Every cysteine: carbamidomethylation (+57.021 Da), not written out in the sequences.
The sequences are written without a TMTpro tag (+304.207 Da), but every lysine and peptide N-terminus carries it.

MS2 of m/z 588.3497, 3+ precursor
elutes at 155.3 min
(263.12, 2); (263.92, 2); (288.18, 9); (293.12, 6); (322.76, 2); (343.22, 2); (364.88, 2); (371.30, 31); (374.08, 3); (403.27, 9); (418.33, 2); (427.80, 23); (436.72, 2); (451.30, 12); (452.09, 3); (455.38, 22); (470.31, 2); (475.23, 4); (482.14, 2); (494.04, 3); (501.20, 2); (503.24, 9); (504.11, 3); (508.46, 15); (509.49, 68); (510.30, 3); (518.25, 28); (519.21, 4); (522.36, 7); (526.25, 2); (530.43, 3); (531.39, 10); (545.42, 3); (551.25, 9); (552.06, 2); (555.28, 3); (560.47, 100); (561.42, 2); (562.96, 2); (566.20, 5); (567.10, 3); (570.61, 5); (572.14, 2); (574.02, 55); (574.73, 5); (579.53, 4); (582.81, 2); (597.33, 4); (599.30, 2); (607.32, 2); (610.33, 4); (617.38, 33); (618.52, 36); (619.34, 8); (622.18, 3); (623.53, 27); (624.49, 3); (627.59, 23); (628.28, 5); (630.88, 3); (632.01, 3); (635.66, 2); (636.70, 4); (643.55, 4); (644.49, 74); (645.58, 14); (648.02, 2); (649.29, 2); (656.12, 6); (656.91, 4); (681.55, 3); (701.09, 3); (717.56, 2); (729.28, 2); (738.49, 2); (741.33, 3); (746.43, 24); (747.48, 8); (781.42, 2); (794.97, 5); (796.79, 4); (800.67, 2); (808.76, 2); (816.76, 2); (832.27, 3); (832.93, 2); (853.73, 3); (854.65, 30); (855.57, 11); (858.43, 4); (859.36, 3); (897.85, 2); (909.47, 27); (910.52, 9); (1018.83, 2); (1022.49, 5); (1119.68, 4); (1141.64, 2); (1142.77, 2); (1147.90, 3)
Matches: {"ILLPLYEVDDLR": 0.99}
Modified residues: only the fixed ones
Bond coverage: 10 of 11
Organism: Homo sapiens
Residues whose order the peaks leave open: I1-L2
Interpreted peaks: y2 = 288.18, b4++ = 371.30, y3 = 403.27, b5++ = 427.80, y7++ = 455.38, b6++ = 509.49, y4 = 518.25, y4 isotope = 519.21, b2 = 531.39, y9-H2O++ = 551.25, y9++ = 560.47, b7++ = 574.02, y5-H2O = 599.30, y5 = 617.38, b8++ = 623.53, b3 = 644.49, b3 isotope = 645.58, y6 = 746.43, y6 isotope = 747.48, b11++ = 794.97, b5 = 854.65, b5 isotope = 855.57, y7 = 909.47, y7 isotope = 910.52, y8 = 1022.49, y9 = 1119.68

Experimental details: The sample material stems from Homo sapiens. Recorded for this sample: strain: Ramos; material: cells. Proteins were cut into peptides with trypsin. Tandem mass spectra were obtained by CID. Fragment tolerance: 0.5 m/z.